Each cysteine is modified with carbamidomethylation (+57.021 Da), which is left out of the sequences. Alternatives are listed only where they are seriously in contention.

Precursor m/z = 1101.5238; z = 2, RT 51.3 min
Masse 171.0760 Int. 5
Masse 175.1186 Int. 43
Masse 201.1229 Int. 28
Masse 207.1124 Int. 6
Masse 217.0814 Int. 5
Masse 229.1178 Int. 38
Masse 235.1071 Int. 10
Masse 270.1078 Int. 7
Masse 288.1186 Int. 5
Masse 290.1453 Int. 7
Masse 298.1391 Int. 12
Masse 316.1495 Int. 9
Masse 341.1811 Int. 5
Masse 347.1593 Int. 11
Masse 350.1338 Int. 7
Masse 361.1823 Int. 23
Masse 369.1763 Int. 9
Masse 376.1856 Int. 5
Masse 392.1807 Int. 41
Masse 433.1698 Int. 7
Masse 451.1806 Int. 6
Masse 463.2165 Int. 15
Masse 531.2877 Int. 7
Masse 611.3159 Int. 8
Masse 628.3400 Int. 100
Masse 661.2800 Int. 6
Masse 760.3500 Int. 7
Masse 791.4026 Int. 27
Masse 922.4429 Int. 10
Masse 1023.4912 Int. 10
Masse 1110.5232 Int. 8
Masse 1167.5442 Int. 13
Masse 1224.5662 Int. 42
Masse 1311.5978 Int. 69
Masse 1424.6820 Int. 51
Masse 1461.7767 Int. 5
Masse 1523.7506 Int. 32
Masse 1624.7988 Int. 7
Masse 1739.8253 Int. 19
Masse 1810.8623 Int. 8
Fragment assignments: 175.12: y1 | 290.15: y2 | 361.18: y3 | 531.29: y5 | 628.34: y6 | 791.40: y7 | 922.44: y8 | 1023.49: y9 | 1110.52: y10 | 1167.54: y11 | 1224.57: y12 | 1311.60: y13 | 1424.68: y14 | 1523.75: y15 | 1624.80: y16 | 1739.83: y17 | 1810.86: y18 | 229.12: b2 | 392.18: b3 | 463.22: b4 | 611.32: y6-NH3 | 661.28: b6-H2O | 760.35: b7-H2O | 201.12: a2 | 207.11: internal YA-CO | 217.08: internal N(deam)T | 235.11: internal YA | 270.11: internal AN(deam)T-H2O | 288.12: internal AN(deam)T | 298.14: internal N(deam)TV-H2O | 316.15: internal N(deam)TV | 350.13: internal YAN(deam) | 451.18: internal YAN(deam)T
Likeliest peptide: DLYAN(deam)TVLSGGSTMYPGIADR (confident, 99%)
Modifications: deamidation on N5
Monoisotopic mass: 2201.0310 Da
Intensity explained: 94%
Bond coverage: 18 of 20
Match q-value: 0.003
Residues whose order the peaks leave open: D1-L2, G17-I18

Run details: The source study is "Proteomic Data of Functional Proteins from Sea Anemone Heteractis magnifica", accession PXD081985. Sample details: organism: Heteractis magnifica; material: tentacle tissue. enzyme=trypsin. Fragmentation by HCD; spectra measured on Q Exactive.